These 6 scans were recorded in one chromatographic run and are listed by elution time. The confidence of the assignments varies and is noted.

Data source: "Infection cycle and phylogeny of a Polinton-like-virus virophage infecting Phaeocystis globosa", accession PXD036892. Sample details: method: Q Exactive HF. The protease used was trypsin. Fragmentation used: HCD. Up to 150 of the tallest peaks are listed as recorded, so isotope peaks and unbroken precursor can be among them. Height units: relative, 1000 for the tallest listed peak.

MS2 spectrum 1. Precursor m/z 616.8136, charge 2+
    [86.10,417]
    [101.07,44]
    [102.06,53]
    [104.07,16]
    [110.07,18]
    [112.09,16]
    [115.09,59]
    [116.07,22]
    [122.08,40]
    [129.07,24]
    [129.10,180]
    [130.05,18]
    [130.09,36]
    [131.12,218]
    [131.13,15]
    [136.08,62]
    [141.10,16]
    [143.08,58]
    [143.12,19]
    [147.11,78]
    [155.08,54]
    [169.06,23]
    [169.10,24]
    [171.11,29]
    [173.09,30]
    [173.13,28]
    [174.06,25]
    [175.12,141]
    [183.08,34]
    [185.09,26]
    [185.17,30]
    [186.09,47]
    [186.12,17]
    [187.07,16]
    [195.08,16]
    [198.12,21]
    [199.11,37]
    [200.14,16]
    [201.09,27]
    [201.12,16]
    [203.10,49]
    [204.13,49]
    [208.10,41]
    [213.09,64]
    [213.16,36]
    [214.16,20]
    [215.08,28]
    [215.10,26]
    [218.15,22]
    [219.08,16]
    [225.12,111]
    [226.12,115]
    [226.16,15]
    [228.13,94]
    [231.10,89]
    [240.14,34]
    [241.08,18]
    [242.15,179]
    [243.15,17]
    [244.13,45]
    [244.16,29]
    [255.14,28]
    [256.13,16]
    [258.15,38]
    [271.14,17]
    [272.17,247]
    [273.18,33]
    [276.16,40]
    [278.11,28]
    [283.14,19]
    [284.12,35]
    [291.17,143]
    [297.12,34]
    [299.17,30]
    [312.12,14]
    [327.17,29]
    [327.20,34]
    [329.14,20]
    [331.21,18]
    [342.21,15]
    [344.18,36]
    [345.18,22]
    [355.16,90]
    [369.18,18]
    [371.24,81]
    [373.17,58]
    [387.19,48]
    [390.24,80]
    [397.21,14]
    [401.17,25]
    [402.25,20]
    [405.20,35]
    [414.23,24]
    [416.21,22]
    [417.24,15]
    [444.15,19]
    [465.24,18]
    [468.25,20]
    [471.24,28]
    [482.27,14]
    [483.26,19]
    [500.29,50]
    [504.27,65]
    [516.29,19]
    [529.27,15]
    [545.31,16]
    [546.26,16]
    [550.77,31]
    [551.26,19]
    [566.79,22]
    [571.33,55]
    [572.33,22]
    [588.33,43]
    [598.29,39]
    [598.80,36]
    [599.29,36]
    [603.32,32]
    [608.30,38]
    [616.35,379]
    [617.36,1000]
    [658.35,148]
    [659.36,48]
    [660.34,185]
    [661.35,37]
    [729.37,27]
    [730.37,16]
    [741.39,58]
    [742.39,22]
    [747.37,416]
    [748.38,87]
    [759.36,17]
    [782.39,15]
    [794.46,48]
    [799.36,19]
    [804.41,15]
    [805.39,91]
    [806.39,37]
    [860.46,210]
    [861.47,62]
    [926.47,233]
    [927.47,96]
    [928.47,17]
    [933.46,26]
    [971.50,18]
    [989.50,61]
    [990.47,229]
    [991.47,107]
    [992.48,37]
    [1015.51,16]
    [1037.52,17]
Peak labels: y1+ +R (175.12); y3+ +GV (331.21); y4+ +A (402.25); y5+ +N (516.29); y6+ +S (603.32); y7+ +G (660.34); y8+ +S (747.37); y9+ +L (860.46); y10+ +E (989.50); b2+ +AA (143.08); b3+ +T (244.13); b4+ +E (373.17); y8-H2O+ (729.37); y10-H2O+ (971.50); b3-H2O+ (226.12); b4-H2O+ (355.16); b5-H2O+ (468.25); a2+ (115.09); precursor-NH3++ (608.30); int AGV (228.13); int LSG-H2O (240.14); int LSG (258.15); int TEL (344.18); int ELSG (387.19); immonium L/I (86.10); immonium E (102.06); immonium R-NH3 (112.09); y8+ iso1 (748.38); y9+ iso1 (861.47)
Candidate: AATELSGSNAGVR (confidence 0.99)
Matched intensity: 28%; Source protein: Uncharacterized protein (PANT1444_LOCUS11184, A0A7S0HJE9); Order not fixed by the main ion series: G11-V12

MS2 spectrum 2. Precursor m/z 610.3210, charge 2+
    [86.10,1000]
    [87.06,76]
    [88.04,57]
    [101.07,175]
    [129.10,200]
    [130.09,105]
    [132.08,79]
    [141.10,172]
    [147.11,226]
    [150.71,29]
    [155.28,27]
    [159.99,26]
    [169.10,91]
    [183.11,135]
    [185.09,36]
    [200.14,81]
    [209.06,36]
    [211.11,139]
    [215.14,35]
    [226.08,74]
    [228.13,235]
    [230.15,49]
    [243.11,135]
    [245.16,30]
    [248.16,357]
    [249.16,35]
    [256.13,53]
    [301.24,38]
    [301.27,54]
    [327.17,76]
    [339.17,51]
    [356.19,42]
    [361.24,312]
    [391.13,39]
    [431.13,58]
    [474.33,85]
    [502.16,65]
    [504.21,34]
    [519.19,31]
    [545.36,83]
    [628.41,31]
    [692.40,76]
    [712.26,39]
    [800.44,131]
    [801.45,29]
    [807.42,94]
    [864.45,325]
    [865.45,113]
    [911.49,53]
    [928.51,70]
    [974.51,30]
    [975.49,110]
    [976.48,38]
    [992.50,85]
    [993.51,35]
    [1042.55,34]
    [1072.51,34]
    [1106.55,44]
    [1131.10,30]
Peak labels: no ion series assigned
Candidate: no confident match

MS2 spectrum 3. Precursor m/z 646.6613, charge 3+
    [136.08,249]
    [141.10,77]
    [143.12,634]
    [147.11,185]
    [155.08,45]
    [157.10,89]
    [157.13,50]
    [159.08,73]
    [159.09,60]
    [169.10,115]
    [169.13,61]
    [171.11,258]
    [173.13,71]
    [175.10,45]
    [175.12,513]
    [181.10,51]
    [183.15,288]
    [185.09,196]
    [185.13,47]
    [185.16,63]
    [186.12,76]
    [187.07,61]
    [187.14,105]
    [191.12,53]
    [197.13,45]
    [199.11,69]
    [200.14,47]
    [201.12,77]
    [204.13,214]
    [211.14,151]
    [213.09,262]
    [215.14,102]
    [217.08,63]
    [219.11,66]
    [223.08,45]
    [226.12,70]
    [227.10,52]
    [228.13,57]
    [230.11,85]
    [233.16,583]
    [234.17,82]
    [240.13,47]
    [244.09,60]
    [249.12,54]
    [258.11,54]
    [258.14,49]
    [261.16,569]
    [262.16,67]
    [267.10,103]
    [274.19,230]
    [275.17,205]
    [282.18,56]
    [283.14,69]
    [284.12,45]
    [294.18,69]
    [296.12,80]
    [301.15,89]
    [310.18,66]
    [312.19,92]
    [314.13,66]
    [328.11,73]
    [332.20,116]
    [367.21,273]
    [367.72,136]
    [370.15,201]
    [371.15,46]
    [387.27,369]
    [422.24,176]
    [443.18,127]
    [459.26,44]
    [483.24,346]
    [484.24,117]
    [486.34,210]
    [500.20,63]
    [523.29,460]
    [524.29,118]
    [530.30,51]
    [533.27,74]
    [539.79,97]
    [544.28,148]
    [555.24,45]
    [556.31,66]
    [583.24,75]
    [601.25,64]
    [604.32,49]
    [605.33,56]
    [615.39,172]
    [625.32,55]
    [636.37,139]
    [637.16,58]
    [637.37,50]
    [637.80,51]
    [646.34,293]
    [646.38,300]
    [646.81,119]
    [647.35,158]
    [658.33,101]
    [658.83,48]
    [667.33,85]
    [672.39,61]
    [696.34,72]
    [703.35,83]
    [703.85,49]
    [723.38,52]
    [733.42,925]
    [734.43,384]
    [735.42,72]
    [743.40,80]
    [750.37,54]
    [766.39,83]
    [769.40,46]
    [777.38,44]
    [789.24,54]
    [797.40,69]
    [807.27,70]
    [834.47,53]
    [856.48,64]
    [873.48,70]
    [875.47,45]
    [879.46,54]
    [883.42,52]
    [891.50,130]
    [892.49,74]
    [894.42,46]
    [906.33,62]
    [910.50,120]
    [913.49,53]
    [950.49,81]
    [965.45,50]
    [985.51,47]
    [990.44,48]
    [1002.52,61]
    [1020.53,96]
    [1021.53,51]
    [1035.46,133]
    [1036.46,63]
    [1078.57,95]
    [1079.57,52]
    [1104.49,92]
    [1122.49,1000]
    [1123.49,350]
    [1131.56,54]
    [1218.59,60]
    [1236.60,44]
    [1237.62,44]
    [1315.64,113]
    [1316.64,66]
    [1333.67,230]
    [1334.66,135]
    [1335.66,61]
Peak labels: no ion series assigned
Candidate: no confident match

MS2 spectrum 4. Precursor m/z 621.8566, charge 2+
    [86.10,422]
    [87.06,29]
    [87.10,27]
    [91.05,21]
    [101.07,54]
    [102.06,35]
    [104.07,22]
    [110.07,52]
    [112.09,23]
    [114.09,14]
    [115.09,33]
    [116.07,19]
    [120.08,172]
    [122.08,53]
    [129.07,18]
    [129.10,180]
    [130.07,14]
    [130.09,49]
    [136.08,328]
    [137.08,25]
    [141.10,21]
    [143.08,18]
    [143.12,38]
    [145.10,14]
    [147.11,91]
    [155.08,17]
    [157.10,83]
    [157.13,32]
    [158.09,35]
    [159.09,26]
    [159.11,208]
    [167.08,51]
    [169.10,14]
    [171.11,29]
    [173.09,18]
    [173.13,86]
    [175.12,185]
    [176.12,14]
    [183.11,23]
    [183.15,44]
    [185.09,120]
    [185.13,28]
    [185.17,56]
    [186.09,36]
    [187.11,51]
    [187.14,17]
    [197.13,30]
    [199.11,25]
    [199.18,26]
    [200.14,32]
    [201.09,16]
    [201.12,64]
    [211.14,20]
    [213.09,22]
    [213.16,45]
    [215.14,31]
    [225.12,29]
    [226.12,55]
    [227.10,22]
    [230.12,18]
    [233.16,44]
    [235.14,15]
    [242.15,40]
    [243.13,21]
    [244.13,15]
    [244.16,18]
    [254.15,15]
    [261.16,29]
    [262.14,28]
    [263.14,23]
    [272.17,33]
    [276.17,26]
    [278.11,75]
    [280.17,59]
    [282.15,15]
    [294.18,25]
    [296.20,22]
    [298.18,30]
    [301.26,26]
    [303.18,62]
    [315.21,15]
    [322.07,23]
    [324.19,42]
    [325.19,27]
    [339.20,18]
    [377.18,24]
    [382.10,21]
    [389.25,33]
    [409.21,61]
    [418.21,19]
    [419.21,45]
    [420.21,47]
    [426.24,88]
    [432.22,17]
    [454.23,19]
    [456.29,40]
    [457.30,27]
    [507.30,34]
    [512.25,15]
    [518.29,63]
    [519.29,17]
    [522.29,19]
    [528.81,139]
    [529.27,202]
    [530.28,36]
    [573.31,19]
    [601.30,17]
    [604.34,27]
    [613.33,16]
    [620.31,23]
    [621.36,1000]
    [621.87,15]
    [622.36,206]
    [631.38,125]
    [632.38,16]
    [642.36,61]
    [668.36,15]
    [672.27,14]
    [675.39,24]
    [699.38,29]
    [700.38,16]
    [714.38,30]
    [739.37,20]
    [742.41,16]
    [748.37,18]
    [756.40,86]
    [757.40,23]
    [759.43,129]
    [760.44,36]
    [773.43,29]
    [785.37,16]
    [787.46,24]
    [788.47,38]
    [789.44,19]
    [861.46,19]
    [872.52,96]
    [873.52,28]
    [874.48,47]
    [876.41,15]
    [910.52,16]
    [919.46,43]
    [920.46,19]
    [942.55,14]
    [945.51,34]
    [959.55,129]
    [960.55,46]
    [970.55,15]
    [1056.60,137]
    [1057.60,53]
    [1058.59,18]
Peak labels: y1+ +R (175.12); y2+ +T (276.17); y3+ +L (389.25); y4+ +E (518.29); y5+ +L (631.38); y6+ +Q (759.43); y7+ +L (872.52); y8+ +S (959.55); y9+ +P (1056.60); y9++ (528.81); b2+ +SV (187.11); y1-NH3+ (158.09); y6-NH3+ (742.41); b2-H2O+ (169.10); a2+ (159.11); int PSL-H2O (280.17); int PSL (298.18); int PSLQLE (668.36); immonium L/I (86.10); immonium Q (101.07); immonium E (102.06); immonium R-NH3 (112.09); immonium L/I iso1 (87.10); y1+ iso1 (176.12); y5+ iso1 (632.38); y6+ iso1 (760.44); y7+ iso1 (873.52); y8+ iso1 (960.55); y9+ iso1 (1057.60); y9+ iso2 (1058.59)
Candidate: SVPSLQLELTR (confidence 0.99)
Matched intensity: 29%; Source protein: Methyltransferase FkbM domain-containing protein (PANT1444_LOCUS5121, A0A7S0EBH4); Order not fixed by the main ion series: S1-V2

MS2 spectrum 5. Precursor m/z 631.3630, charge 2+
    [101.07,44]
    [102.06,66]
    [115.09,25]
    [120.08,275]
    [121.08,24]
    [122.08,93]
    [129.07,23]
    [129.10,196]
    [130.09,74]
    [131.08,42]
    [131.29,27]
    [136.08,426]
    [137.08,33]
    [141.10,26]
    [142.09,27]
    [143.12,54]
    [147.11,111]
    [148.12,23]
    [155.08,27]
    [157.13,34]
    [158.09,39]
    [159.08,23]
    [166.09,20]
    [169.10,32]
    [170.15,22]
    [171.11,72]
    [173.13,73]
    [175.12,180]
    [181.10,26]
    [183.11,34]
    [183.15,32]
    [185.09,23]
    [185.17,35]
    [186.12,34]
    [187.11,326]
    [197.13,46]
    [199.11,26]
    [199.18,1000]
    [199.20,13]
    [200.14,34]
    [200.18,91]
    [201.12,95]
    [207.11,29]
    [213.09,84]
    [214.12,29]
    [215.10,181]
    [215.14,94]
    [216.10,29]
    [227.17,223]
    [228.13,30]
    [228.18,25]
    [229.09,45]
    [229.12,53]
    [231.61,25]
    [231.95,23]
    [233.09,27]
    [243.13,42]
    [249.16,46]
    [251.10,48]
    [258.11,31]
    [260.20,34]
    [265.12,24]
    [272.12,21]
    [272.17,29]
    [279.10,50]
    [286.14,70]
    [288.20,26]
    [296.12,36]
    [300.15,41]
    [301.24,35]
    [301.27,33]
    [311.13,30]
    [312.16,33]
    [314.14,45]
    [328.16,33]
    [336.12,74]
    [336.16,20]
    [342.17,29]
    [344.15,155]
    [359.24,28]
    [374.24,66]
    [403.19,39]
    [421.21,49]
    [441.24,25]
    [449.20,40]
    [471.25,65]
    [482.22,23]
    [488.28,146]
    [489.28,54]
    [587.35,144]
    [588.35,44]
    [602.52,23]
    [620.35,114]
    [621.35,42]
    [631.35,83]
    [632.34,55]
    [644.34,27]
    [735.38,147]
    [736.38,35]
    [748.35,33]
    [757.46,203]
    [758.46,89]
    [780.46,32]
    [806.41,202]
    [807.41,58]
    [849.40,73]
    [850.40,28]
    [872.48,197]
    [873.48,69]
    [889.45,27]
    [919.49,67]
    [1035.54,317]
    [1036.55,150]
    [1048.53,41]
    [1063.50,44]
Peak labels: y1+ +K (147.11); y2+ +I (260.20); y3+ +N (374.24); y4+ +N (488.28); y5+ +V (587.35); y7+ +GL (757.46); y8+ +D (872.48); y9+ +Y (1035.54); b2+ +LI (227.17); y1-H2O+ (129.10); y1-NH3+ (130.09); y4-NH3+ (471.25); a2+ (199.18); int DGL (286.14); int VNN (328.16); int YDG (336.12); int LVNN (441.24); int IYDG (449.20); immonium Y (136.08); immonium Y iso1 (137.08); y1+ iso1 (148.12); a2+ iso1 (200.18); b2+ iso1 (228.18); y4+ iso1 (489.28); y7+ iso1 (758.46); y8+ iso1 (873.48); y9+ iso1 (1036.55)
Candidate: LIYDGLVNNIK (confidence 0.98)
Matched intensity: 46%; Order not fixed by the main ion series: G5-L6

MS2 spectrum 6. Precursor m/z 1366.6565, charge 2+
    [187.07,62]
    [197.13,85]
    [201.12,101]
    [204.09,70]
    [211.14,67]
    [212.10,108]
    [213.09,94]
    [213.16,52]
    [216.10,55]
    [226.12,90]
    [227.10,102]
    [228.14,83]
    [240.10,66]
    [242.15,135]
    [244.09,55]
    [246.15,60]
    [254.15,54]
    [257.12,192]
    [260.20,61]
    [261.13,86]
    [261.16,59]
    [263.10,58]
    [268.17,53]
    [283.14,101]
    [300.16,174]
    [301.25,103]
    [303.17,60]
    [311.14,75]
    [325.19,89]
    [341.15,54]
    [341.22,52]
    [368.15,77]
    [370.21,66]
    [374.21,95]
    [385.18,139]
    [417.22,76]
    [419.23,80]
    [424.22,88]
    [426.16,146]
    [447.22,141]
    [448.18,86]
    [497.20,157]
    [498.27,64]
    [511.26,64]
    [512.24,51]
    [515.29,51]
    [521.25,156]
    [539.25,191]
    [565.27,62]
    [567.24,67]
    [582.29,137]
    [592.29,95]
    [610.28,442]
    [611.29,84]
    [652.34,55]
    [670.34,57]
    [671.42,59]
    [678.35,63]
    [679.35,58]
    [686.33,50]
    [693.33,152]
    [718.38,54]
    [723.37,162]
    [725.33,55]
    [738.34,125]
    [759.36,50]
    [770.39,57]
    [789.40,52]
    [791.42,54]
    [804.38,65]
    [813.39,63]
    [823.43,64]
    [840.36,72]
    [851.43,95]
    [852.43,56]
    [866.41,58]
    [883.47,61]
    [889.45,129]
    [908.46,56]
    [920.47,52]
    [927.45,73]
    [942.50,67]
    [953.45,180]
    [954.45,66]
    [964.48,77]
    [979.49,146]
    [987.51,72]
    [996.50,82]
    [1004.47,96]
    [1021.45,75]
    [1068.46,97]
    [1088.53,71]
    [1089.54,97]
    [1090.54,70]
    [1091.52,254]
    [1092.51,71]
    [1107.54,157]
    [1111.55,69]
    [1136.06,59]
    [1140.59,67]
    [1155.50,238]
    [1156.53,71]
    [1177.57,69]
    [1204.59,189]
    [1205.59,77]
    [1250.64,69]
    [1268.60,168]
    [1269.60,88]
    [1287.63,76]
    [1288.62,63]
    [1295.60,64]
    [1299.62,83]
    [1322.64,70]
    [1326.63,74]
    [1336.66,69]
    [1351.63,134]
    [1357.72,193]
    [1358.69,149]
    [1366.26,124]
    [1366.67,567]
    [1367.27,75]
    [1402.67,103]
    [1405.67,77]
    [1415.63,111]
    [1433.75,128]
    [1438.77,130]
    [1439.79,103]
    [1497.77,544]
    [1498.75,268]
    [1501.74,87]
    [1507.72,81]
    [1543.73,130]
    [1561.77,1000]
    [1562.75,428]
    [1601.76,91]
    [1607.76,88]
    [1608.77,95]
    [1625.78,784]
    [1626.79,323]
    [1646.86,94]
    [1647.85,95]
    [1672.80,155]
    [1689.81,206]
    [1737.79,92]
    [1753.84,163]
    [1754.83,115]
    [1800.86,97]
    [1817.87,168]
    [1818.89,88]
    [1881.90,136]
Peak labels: no ion series assigned
Candidate: no peptide assigned